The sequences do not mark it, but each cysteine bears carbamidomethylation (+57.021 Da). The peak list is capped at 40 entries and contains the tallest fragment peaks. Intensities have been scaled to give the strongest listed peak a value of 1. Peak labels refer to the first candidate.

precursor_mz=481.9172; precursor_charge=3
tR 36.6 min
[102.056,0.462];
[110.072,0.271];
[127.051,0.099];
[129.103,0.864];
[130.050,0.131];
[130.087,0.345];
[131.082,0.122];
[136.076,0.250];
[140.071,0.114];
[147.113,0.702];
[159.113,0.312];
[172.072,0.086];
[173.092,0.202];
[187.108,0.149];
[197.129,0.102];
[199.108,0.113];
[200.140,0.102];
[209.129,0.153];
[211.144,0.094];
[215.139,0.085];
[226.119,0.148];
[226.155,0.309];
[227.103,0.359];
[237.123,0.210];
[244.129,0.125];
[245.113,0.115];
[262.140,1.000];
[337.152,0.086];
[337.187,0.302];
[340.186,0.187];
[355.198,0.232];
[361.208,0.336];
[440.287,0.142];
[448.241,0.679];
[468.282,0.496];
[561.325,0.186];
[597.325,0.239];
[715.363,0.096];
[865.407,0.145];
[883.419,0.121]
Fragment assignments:
m/z 147.113: y1 +K
m/z 262.140: y2 +D
m/z 361.208: y3 +V
m/z 448.241: y4 +S
m/z 561.325: y5 +L
m/z 226.155: b2 +KP
m/z 355.198: b3 +E
m/z 468.282: b4 +I
m/z 597.325: b5 +E
m/z 883.419: b8 +N[Deamidated]GN
m/z 129.103: y1-H2O
m/z 130.087: y1-NH3
m/z 244.129: y2-H2O
m/z 245.113: y2-NH3
m/z 715.363: y7-NH3
m/z 209.129: b2-NH3
m/z 337.187: b3-H2O
m/z 865.407: b8-H2O
m/z 440.287: a4
m/z 159.113: SV-CO internal
m/z 172.072: GN internal
m/z 187.108: SV internal
m/z 199.108: PE-CO internal
m/z 227.103: PE internal
m/z 340.186: PEI internal
m/z 102.056: imm E
Proposed peptide: KPEIEN[Deamidated]GNLSVDK
Conf.: likely
Close rivals: KPEIENGN[Deamidated]LSVDK (unlikely)
Same sequence; the site is what is uncertain.
Protein: Sushi domain-containing protein (LOC106783161, F6YWC0) | Residues: 94-106 | Precursor neutral mass: 1442.730 Da

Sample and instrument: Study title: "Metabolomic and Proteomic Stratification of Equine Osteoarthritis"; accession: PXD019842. In terms of species, the sample is from Equus caballus. Conditions of this sample: material: synovial fluid; extract: ProteoMiner depleted. The proteins had been digested by trypsin. Spectra were acquired on Q Exactive.